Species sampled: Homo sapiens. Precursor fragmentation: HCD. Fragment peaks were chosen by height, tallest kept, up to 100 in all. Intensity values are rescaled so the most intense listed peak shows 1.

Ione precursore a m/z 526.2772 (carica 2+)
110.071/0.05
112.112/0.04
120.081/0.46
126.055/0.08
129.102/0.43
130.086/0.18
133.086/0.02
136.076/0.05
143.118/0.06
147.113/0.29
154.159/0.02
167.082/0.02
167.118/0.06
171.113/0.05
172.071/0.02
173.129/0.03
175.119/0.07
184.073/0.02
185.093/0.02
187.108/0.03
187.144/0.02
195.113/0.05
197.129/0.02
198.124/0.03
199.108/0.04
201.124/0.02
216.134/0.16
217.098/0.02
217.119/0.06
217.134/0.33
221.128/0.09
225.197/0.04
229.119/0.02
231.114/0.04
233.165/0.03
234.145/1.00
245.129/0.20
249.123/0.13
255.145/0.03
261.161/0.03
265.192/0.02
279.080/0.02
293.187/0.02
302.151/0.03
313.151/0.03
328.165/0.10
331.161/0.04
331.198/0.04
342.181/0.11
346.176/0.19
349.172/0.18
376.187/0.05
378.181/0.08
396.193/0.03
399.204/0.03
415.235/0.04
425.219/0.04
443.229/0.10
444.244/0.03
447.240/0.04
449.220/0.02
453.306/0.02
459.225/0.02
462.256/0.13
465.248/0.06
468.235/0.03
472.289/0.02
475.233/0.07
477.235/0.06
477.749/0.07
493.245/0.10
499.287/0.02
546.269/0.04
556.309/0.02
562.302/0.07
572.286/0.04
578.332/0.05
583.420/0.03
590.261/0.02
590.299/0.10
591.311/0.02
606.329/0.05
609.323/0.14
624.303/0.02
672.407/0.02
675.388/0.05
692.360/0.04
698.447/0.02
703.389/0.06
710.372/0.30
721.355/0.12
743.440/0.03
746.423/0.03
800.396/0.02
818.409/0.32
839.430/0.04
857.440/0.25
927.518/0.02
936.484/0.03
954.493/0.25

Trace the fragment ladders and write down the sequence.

The precursor appears at m/z 526.2772 with charge 2+; its neutral mass is 1050.540 Da.

The y series is read from the C-terminus and starts from water plus a proton (19.018):
y1 147.113: +128.095 = K
y2 234.145: +87.032 = S
y3 349.172: +115.027 = tentatively D
y4 462.256: +113.084 = L/I
y5 609.323: +147.067 = F
y6 710.372: +101.049 = T
y7 857.440: +147.068 = F
y8 954.493: +97.053 = P
Gap between the last y ion and the whole peptide (MH+): 97.05 = P

The b-ion series, read from the N-terminus, with a start of 1.007 (one proton):
b2 195.113: +194.106 = tentatively P + P
b3 342.181: +147.068 = F
b4 443.229: +101.048 = T
b5 590.299: +147.070 = F
b7 818.409: +228.110 = a gap consistent with D + L/I, or E + V, or M + P
Last b ion to whole peptide (MH+, less water): 215.13 = a gap consistent with K + S

These steps get as far as PPFTFL<gap 115.027>SK, leaving the gaps open. L = Leu or Ile.

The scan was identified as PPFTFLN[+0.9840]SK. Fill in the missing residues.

The gap of 115.027 is N[+0.9840], calculated 115.027.
Calculated mass 1050.539 Da; observed 1050.540 Da.

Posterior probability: 0.99
Interpreted peaks:
120.081 imm(F)
129.102 y1-H2O
130.086 y1-NH3
147.113 y1
167.118 a2
195.113 b2
201.124 internal-LN[+0.9840]-CO
216.134 y2-H2O
217.119 y2-NH3
217.134 internal-PF-CO
221.128 internal-FT-CO
229.119 internal-LN[+0.9840]
231.114 internal-FT-H2O
233.165 internal-FL-CO
234.145 y2
245.129 internal-PF
249.123 internal-FT
261.161 internal-FL
328.165 internal-PFT-H2O
331.161 y3-H2O
342.181 b3
346.176 internal-PFT
349.172 y3
376.187 internal-FLN[+0.9840]
378.181 internal-FTF-H2O
396.193 internal-FTF
415.235 a4
425.219 b4-H2O
443.229 b4
444.244 y4-H2O
462.256 y4
477.235 internal-TFLN[+0.9840]
477.749 y8 2+
493.245 internal-PFTF
562.302 a5
572.286 b5-H2O
590.299 b5
591.311 y5-H2O
606.329 internal-PFTFL
609.323 y5
692.360 y6-H2O
710.372 y6
721.355 internal-PFTFLN[+0.9840]
800.396 b7-H2O
818.409 b7
839.430 y7-H2O
857.440 y7
936.484 y8-H2O
954.493 y8